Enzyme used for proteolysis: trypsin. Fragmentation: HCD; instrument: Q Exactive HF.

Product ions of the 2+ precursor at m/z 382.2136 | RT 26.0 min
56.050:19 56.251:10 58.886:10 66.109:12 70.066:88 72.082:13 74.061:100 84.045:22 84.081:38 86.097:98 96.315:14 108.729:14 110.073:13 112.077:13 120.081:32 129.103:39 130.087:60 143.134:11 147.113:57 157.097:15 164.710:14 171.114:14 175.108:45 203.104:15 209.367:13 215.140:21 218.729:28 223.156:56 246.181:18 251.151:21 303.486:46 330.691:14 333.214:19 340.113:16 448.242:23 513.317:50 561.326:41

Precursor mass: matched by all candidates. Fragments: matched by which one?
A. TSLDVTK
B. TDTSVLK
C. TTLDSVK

C, sequence TTLDSVK. For the b and y ions, the match counts are 1 for A, 1 for B and 6 for C.

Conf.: 99%
Annotation: Imm-V at 72.08, a1 at 74.06, Imm-K-NH3 at 84.08, Imm-L/I at 86.10, y1-H2O at 129.10, y1-NH3 at 130.09, y1 at 147.11, a2 at 175.11, b2 at 203.10, int. TL at 215.14, y2 at 246.18, y3 at 333.21, y4 at 448.24, y5 at 561.33